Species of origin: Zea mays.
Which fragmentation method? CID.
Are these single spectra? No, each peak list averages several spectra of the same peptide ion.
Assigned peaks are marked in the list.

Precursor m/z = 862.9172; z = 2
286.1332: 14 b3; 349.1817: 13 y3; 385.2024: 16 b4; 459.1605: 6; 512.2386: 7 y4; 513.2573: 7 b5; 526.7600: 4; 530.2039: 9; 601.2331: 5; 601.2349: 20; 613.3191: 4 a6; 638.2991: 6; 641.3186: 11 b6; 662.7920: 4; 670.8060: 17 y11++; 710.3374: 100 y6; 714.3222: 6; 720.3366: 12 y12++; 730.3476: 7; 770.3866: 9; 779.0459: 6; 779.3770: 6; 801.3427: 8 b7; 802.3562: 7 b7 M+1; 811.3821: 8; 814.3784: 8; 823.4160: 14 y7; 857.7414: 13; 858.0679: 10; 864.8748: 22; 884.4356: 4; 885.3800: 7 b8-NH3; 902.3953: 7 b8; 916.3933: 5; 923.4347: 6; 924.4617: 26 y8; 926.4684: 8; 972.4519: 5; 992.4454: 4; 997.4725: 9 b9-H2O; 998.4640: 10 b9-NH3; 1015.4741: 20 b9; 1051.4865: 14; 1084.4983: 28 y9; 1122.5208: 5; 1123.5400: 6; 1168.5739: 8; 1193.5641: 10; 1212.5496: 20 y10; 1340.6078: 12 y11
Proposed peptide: DAVVQQC(+57.02)TLPTYSSR
Est. probability: 99%
Formula: C72H117N21O26S
Theoretical neutral mass: 1723.8199 Da
Share of listed intensity explained: 62%
Backbone bonds with an ion: 9 of 14
Order taken from the database: D1-V3, P10-T11, S13-R15